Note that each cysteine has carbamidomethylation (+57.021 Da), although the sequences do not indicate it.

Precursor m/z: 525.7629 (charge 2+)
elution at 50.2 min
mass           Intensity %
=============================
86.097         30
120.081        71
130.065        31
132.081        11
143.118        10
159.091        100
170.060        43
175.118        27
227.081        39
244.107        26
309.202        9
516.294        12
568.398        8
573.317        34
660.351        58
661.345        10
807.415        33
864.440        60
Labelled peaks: 175.118 y1; 516.294 y4; 573.317 y5; 660.351 y6; 807.415 y7; 864.440 y8; 244.107 b2; 86.097 L/I immonium; 120.081 F immonium; 159.091 W immonium
Peptide matches:
- WGFSGPMIR 0.99
Mods: none; Formula: C49H71N13O11S; Calculated mass: 1049.5117 Da; Precursor mass error: -0.4 ppm; Share of listed intensity explained: 74%; Bonds covered: 6 of 8; Precursor neutral mass: 1049.511 Da

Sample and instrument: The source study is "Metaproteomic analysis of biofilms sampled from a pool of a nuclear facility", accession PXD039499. Experimental condition: organism: biofilm bacterial community (Sphingomonas, Caulobacter, Acidovorax); material: biofilm scraped from pool wall; setting: storage pool for radioactive materials in a nuclear facility. The protease used was trypsin. The measurements were made on Q Exactive HF.